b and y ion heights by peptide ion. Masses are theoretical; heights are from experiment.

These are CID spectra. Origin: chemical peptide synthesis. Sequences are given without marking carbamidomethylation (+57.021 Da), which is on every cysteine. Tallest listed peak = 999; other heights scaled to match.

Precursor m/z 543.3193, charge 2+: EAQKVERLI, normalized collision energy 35
201.09=55 "b(2)"
229.12=85 "b(4)++"
245.19=56 "y(2)"
315.20=36 "y(5)++"
329.15=67 "b(3)"
343.18=49 "b(6)++"
379.25=134 "y(6)++"
401.29=288 "y(3)"
421.23=186 "b(7)++"
443.28=146 "y(7)++"
457.24=59 "b(4)"
477.77=611 "b(8)++"
478.80=585 "y(8)++"
530.33=690 "y(4)"
556.31=82 "b(5)"
629.40=999 "y(5)"
685.35=78 "b(6)"
757.49=472 "y(6)"
841.45=60 "b(7)"
885.55=42 "y(7)"
954.54=47 "b(8)"
956.59=16 "y(8)"

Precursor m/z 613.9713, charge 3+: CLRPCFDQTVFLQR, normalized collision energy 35
175.12=36 "y(1)"
215.62=23 "b(3)++"
264.14=8 "b(4)++"
274.12=54 "b(2)"
282.17=76 "y(4)++"
303.18=122 "y(2)"
344.16=32 "b(5)++"
382.23=125 "y(6)++"
416.26=229 "y(3)"
417.69=75 "b(6)++"
430.22=111 "b(3)"
446.26=60 "y(7)++"
475.20=238 "b(7)++"
503.77=45 "y(8)++"
527.28=98 "b(4)"
539.23=542 "b(8)++"
563.33=999 "y(4)"
577.30=118 "y(9)++"
589.76=523 "b(9)++"
639.29=715 "b(10)++"
657.32=58 "y(10)++"
662.40=310 "y(5)"
687.31=73 "b(5)"
705.85=86 "y(11)++"
712.83=117 "b(11)++"
763.45=235 "y(6)"
769.37=155 "b(12)++"
783.90=76 "y(12)++"
833.40=120 "b(13)++"
834.37=91 "b(6)"
840.44=54 "y(13)++"
891.50=60 "y(7)"
949.40=65 "b(7)"
1006.53=29 "y(8)"
1077.46=46 "b(8)"
1178.51=13 "b(9)"
1277.58=21 "b(10)"
1313.63=2 "y(10)"
1424.64=2 "b(11)"

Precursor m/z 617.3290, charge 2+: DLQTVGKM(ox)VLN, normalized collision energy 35
229.12=23 "b(2)"
246.14=59 "y(2)"
339.19=7 "y(6)++"
345.21=12 "y(3)"
357.18=39 "b(3)"
439.24=7 "y(8)++"
445.23=40 "b(8)++"
458.22=32 "b(4)"
492.25=15 "y(4)"
494.76=232 "b(9)++"
503.27=76 "y(9)++"
551.30=999 "b(10)++"
557.29=127 "b(5)"
559.82=46 "y(10)++"
620.34=2 "y(5)"
677.37=337 "y(6)"
742.41=47 "b(7)"
776.43=55 "y(7)"
877.48=66 "y(8)"
889.44=47 "b(8)"
988.51=271 "b(9)"
1005.54=8 "y(9)"
1101.60=260 "b(10)"
1118.62=1 "y(10)"

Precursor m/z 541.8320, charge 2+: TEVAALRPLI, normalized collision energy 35
231.10=435 "b(2)"
245.19=18 "y(2)"
306.22=1 "y(5)++"
330.17=311 "b(3)"
342.24=640 "y(3)"
371.22=19 "b(7)++"
377.25=1 "y(7)++"
401.20=202 "b(4)"
419.74=20 "b(8)++"
426.79=183 "y(8)++"
472.24=241 "b(5)"
476.28=234 "b(9)++"
491.31=8 "y(9)++"
498.34=657 "y(4)"
585.32=311 "b(6)"
611.42=625 "y(5)"
682.46=547 "y(6)"
741.43=999 "b(7)"
753.50=740 "y(7)"
838.48=7 "b(8)"
852.57=680 "y(8)"
951.56=67 "b(9)"
981.61=2 "y(9)"

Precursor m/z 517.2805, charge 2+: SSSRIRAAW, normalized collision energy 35
175.07=86 "b(2)"
205.10=518 "y(1)"
252.14=2 "y(4)++"
262.10=5 "b(3)"
266.15=1 "b(5)++"
276.13=139 "y(2)"
344.20=582 "b(6)++"
347.17=28 "y(3)"
379.72=260 "b(7)++"
386.73=81 "y(6)++"
415.24=999 "b(8)++"
418.20=203 "b(4)"
430.25=263 "y(7)++"
473.76=78 "y(8)++"
503.27=251 "y(4)"
531.29=34 "b(5)"
616.36=457 "y(5)"
687.39=53 "b(6)"
758.43=36 "b(7)"
772.46=2 "y(6)"
829.46=195 "b(8)"
859.49=1 "y(7)"

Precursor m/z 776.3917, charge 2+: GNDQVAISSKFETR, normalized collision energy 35
276.17=120 "y(2)"
287.10=30 "b(3)"
405.21=68 "y(3)"
415.16=45 "b(4)"
427.72=6 "y(7)++"
484.26=40 "y(8)++"
514.23=57 "b(5)"
519.78=19 "y(9)++"
552.28=141 "y(4)"
569.32=53 "y(10)++"
574.29=42 "b(11)++"
585.26=50 "b(6)"
633.35=188 "y(11)++"
680.37=134 "y(5)"
690.86=167 "y(12)++"
698.35=75 "b(7)"
747.88=96 "y(13)++"
767.40=999 "y(6)"
785.38=13 "b(8)"
854.44=741 "y(7)"
872.41=9 "b(9)"
967.52=342 "y(8)"
1000.51=25 "b(10)"
1038.56=697 "y(9)"
1137.63=180 "y(10)"
1147.57=38 "b(11)"
1265.68=26 "y(11)"
1276.62=189 "b(12)"
1377.66=105 "b(13)"

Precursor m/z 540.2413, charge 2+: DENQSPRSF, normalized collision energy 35
166.09=22 "y(1)"
245.08=193 "b(2)"
253.12=67 "y(2)"
297.16=2 "y(5)++"
359.12=95 "b(3)"
361.19=6 "y(6)++"
409.22=214 "y(3)"
414.19=8 "b(7)++"
418.21=419 "y(7)++"
457.70=100 "b(8)++"
482.73=22 "y(8)++"
487.18=459 "b(4)"
506.27=999 "y(4)"
574.21=520 "b(5)"
593.30=985 "y(5)"
671.26=19 "b(6)"
721.36=203 "y(6)"
827.36=86 "b(7)"
835.41=221 "y(7)"
914.40=35 "b(8)"

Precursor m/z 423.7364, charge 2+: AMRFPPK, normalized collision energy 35
147.11=82 "y(1)"
203.08=24 "b(2)"
244.17=146 "y(2)"
253.63=29 "b(4)++"
302.16=999 "b(5)++"
341.22=190 "y(3)"
350.68=650 "b(6)++"
359.19=183 "b(3)"
388.22=113 "y(6)++"
488.29=68 "y(4)"
506.25=388 "b(4)"
603.31=394 "b(5)"
644.39=112 "y(5)"
700.36=79 "b(6)"
775.43=18 "y(6)"

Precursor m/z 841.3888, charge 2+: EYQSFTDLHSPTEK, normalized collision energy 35
276.16=28 "y(2)"
293.11=27 "b(2)"
377.20=41 "y(3)"
406.22=5 "y(7)++"
421.17=54 "b(3)"
463.73=8 "y(8)++"
474.26=529 "y(4)"
508.20=40 "b(4)"
514.26=11 "y(9)++"
561.25=803 "b(9)++"
561.29=803 "y(5)"
587.79=49 "y(10)++"
604.76=21 "b(10)++"
631.31=150 "y(11)++"
655.27=41 "b(5)"
695.34=298 "y(12)++"
698.35=523 "y(6)"
756.32=38 "b(6)"
768.34=89 "b(13)++"
776.87=269 "y(13)++"
811.43=581 "y(7)"
871.35=97 "b(7)"
926.46=409 "y(8)"
984.43=78 "b(8)"
1027.51=999 "y(9)"
1121.49=599 "b(9)"
1174.57=412 "y(10)"
1208.52=635 "b(10)"
1261.61=782 "y(11)"
1305.57=11 "b(11)"
1389.66=84 "y(12)"
1406.62=45 "b(12)"
1535.66=164 "b(13)"

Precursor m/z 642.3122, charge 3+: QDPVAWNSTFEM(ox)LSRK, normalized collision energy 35
244.09=42 "b(2)"
252.17=1 "y(4)++"
303.21=3 "y(2)"
341.15=8 "b(3)"
390.21=6 "y(6)++"
390.25=6 "y(3)"
440.21=19 "b(4)"
463.74=7 "y(7)++"
503.33=14 "y(4)"
511.25=46 "b(5)"
514.27=34 "y(8)++"
557.78=15 "y(9)++"
614.80=554 "y(10)++"
697.33=14 "b(6)"
707.84=412 "y(11)++"
743.36=367 "y(12)++"
779.41=9 "y(6)"
792.90=41 "y(13)++"
811.37=17 "b(7)"
841.42=999 "y(14)++"
889.91=15 "b(15)++"
898.41=29 "b(8)"
898.94=29 "y(15)++"
926.48=9 "y(7)"
999.45=8 "b(9)"
1027.52=9 "y(8)"
1114.56=3 "y(9)"
1146.52=1 "b(10)"
1228.60=1 "y(10)"
1275.56=1 "b(11)"
1485.72=1 "y(12)"
1535.68=1 "b(13)"

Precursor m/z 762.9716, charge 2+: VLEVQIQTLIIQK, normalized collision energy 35
213.16=1 "b(2)"
275.17=110 "y(2)"
342.20=178 "b(3)"
358.24=5 "y(6)++"
388.26=566 "y(3)"
422.27=1 "y(7)++"
441.27=152 "b(4)"
501.34=999 "y(4)"
542.84=20 "y(9)++"
569.33=223 "b(5)"
592.37=51 "y(10)++"
614.42=156 "y(5)"
656.90=145 "y(11)++"
682.41=420 "b(6)"
713.44=47 "y(12)++"
715.47=311 "y(6)"
810.47=146 "b(7)"
843.53=590 "y(7)"
911.52=101 "b(8)"
956.61=524 "y(8)"
1024.60=627 "b(9)"
1084.67=541 "y(9)"
1137.69=643 "b(10)"
1183.74=339 "y(10)"
1250.77=264 "b(11)"
1312.78=138 "y(11)"
1378.83=107 "b(12)"

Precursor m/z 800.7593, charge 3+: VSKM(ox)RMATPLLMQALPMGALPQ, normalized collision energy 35
244.13=60 "y(2)"
309.67=1 "b(5)++"
315.20=1 "b(3)"
357.21=6 "y(3)"
375.19=2 "b(6)++"
410.71=2 "b(7)++"
428.25=1 "y(4)"
461.24=4 "b(8)++"
462.24=2 "b(4)"
485.27=3 "y(5)"
509.76=2 "b(9)++"
566.30=4 "b(10)++"
616.31=4 "y(6)"
618.34=3 "b(5)"
622.85=13 "b(11)++"
688.37=18 "b(12)++"
713.37=34 "y(7)"
749.38=10 "b(6)"
752.40=29 "b(13)++"
820.42=5 "b(7)"
826.45=6 "y(8)"
844.46=65 "b(15)++"
892.98=2 "b(16)++"
897.49=6 "y(9)"
921.46=5 "b(8)"
958.50=11 "b(17)++"
970.02=5 "y(18)++"
987.01=8 "b(18)++"
1018.52=6 "b(9)"
1022.53=64 "b(19)++"
1025.54=10 "y(10)"
1043.54=3 "y(19)++"
1079.07=999 "b(20)++"
1107.59=2 "y(20)++"
1127.60=30 "b(21)++"
1131.60=6 "b(10)"
1156.59=4 "y(11)"
1244.69=1 "b(11)"
1269.67=2 "y(12)"
1375.73=2 "b(12)"
1479.81=2 "y(14)"
1574.82=1 "b(14)"
1580.85=1 "y(15)"
1687.91=1 "b(15)"